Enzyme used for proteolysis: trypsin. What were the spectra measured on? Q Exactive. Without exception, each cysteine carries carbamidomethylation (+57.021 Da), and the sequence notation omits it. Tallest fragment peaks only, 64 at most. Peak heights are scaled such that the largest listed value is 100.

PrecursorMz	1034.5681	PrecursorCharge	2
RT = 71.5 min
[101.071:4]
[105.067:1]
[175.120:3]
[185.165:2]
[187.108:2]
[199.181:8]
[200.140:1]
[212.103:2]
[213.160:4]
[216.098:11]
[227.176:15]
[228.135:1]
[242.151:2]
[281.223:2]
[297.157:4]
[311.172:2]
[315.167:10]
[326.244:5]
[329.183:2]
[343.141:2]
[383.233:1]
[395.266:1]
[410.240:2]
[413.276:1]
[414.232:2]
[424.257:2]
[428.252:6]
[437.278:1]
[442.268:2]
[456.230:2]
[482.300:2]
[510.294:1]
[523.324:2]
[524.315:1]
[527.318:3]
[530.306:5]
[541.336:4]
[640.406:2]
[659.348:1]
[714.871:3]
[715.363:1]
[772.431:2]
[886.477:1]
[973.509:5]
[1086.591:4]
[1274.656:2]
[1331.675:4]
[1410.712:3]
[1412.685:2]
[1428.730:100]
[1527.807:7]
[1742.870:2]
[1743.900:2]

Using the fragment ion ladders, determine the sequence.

Precursor at m/z 1034.5681 and 2+, hence neutral mass 2067.122 Da.

The y-ion series, read from the C-terminus, with a start of 19.018 (water plus a proton):
y1 175.120: +156.102 = R
y(n) 530.306: +355.186 = unidentified residues
y(n) 659.348: +129.042 = E
y(n) 772.431: +113.083 = L/I
y(n) 886.477: +114.046 = N
y(n) 973.509: +87.032 = S
y(n) 1086.591: +113.082 = L/I
y(n) 1274.656: +188.065 = a gap, perhaps G + M, or S + T
y(n) 1331.675: +57.019 = G
y(n) 1428.730: +97.055 = P
y(n) 1527.807: +99.077 = V
Going from the last y ion to the whole peptide (MH+): 540.32 = unidentified residues

The b series goes from the N-terminus, and its starting value is a proton (1.007):
b2 227.176: +226.169 = tentatively L/I + L/I
b3 326.244: +99.068 = V
b4 413.276: +87.032 = S
b5 541.336: +128.060 = Q
b6 640.406: +99.070 = V

Combined: (226.169 Da)VSQVPG(188.065 Da)LSNLE(355.186 Da)R. These steps give only the mass of each gap. L stands for leucine or isoleucine, which have the same mass.

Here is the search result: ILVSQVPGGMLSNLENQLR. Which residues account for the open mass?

IL accounts for the 226.169 gap (calc. 226.168).
GM accounts for the 188.065 gap (calc. 188.062).
NQL accounts for the 355.186 gap (calc. 355.186).
Whole peptide: calculated 2067.115 Da, measured 2067.122.

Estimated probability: 99%
Fragment ions: [(175.120, "y1+ +R"), (530.306, "y4+ +NQL"), (659.348, "y5+ +E"), (772.431, "y6+ +L"), (886.477, "y7+ +N"), (973.509, "y8+ +S"), (1086.591, "y9+ +L"), (1274.656, "y11+ +GM"), (1331.675, "y12+ +G"), (1428.730, "y13+ +P"), (714.871, "y13++"), (1527.807, "y14+ +V"), (227.176, "b2+ +IL"), (326.244, "b3+ +V"), (413.276, "b4+ +S"), (541.336, "b5+ +Q"), (640.406, "b6+ +V"), (1410.712, "y13-H2O+"), (395.266, "b4-H2O+"), (523.324, "b5-H2O+"), (199.181, "a2+"), (185.165, "LV-CO internal"), (187.108, "VS internal"), (200.140, "QV-CO internal"), (212.103, "PGG internal"), (213.160, "LV internal"), (216.098, "SQ internal"), (228.135, "QV internal"), (242.151, "QL internal"), (297.157, "VSQ-H2O internal"), (311.172, "VPGG internal"), (315.167, "VSQ internal"), (343.141, "PGGM internal"), (414.232, "VSQV internal"), (428.252, "LVSQ internal"), (456.230, "PGGML internal"), (101.071, "imm Q")]